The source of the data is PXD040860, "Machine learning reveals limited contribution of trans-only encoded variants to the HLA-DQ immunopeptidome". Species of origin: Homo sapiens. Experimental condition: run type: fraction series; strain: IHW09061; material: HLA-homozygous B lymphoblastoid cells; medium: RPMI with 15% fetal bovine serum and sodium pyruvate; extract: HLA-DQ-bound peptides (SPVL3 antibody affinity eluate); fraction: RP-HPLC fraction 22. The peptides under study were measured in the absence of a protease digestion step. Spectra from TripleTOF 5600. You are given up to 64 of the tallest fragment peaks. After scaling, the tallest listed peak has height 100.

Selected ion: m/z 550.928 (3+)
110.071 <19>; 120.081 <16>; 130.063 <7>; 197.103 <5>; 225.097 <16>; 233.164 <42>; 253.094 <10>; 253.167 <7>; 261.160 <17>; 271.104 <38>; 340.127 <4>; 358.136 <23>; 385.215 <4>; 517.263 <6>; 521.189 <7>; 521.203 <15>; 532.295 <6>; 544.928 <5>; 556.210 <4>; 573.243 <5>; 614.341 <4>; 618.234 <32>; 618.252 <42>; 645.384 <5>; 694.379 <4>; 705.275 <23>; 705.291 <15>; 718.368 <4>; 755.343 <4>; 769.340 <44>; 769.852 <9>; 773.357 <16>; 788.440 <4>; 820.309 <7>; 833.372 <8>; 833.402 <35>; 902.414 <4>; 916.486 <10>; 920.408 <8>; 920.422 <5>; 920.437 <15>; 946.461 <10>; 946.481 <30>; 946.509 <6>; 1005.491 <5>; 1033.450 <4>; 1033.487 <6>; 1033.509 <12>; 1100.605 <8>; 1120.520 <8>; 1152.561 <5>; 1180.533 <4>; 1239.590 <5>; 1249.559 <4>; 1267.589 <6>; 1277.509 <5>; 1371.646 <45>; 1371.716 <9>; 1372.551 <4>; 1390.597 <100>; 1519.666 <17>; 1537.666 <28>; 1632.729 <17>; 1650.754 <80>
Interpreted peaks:
110.071,imm(H)
120.081,imm(F)
197.103,int(SH-CO)
225.097,int(SH)
233.164,a2
253.094,y2-H2O
261.160,b2
271.104,y2
340.127,y3-H2O
358.136,y3
385.215,int(LRD)
517.263,b8++
521.203,y4
532.295,int(FLRD)
544.928,precursor-H2O+++
573.243,int(RDWD)
618.252,y5
645.384,b5
705.291,y6
769.340,y12++
769.852,y12++ isotope
820.309,y7
946.481,b7
1033.509,b8
1277.509,y10
1390.597,y11
1519.666,y12-H2O
1537.666,y12
1650.754,precursor
Candidates:
#1 IFLRDWDSPYSHD, probability 0.99
PTMs: none; Calculated monoisotopic mass: 1649.7474 Da; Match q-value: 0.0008; From protein: 5'-3' exonuclease PLD3 (PLD3, Q8IV08); Residues: 463-475; Measured neutral mass: 1649.762 Da; Order not shown by the fragments: R4-D5, H12-D13